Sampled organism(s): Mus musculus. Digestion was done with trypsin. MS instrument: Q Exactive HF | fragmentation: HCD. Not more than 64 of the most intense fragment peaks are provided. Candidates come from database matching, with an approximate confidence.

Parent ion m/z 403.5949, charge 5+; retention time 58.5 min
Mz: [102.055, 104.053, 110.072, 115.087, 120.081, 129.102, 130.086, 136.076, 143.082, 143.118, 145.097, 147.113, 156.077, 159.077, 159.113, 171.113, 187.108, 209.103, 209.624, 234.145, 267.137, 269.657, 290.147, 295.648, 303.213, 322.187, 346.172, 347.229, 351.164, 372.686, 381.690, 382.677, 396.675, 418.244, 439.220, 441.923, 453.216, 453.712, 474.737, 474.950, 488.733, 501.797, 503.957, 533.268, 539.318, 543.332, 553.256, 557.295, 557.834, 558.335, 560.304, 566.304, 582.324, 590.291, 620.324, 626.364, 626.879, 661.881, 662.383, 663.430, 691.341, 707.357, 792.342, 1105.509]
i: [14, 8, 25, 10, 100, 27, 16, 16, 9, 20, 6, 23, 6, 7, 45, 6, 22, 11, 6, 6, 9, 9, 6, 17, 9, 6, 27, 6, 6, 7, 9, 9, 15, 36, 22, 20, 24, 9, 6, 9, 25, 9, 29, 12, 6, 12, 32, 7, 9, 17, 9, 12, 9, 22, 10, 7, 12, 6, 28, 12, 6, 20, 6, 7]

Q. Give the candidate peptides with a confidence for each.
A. GDYHRYLAEFATGN[+0.9840]DRK (very high)

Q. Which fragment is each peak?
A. Imm-F at 120.081, y_3 at 418.244, b_9 2+ at 553.256, y_6 2+ at 346.172, y_1-H2O at 129.102, b_8 2+ at 488.733, Imm-H at 110.072, b_7 2+ at 453.216, y_1 at 147.113, y_5 at 590.291, y_5 2+ at 295.648, y_1-NH3 at 130.086, Imm-Y at 136.076, b_6 2+ at 396.675, Imm-E at 102.055, y_4 at 533.268, y_7 2+ at 381.690, y_2 at 303.213, y_4 2+ at 267.137, y_7-H2O 2+ at 372.686, b_9 at 1105.509, internal-TG at 159.077, y_3 2+ at 209.624, b_6 at 792.342, y_6 at 691.341

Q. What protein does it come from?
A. 14-3-3 protein epsilon (Ywhae, P62259), residues 126 to 142.

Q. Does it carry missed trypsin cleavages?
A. 2; cleavage was missed after R5 and R16.

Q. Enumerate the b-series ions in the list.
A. b6, b7, b8 and b9.

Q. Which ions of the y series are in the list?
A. y1, y2, y3, y4, y5, y6 and y7.